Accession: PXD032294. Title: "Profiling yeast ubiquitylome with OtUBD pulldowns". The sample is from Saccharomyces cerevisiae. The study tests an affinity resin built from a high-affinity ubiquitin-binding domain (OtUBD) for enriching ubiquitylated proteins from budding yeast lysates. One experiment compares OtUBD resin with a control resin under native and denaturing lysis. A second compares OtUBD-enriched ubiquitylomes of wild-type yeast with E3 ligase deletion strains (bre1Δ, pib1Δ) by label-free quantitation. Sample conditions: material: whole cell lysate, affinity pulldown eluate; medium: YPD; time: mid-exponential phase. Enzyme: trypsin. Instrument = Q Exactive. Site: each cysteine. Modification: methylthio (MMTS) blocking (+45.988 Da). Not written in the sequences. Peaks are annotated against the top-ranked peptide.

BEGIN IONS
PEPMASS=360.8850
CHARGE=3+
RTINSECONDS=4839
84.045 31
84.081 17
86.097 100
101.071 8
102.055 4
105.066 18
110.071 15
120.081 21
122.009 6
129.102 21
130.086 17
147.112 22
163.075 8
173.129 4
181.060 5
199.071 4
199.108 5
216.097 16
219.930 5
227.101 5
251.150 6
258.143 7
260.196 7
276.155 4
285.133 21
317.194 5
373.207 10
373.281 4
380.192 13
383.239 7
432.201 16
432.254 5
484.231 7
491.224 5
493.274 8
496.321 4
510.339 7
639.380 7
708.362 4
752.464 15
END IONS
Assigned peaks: y1 +K = 147.112 | y2 +L = 260.196 | y3 +I = 373.281 | y4 +H = 510.339 | y5 +E = 639.380 | y6 +L = 752.464 | b6 = 708.362 | y1-H2O = 129.102 | y1-NH3 = 130.086 | y7-NH3++ = 432.254 | a2 = 173.129 | internal-SQ = 216.097 | internal-HI = 251.150 | internal-LEH = 380.192 | internal-LEHI = 493.274 | imm. E-H2O = 84.045 | imm. K-NH3 = 84.081 | imm. L/I = 86.097 | imm. Q = 101.071 | imm. E = 102.055 | imm. H = 110.071
Peptide call: ISQLEHILK
Confidence: almost certain
Mods: none
Chemical formula: C49H85N13O14
Calculated mass: 1079.6339 Da
Precursor mass error: -0.7 ppm
Intensity explained: 67%
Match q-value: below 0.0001
Organism: Saccharomyces cerevisiae
Precursor neutral mass: 1079.633 Da
Order not fixed by the main ion series: I1-Q3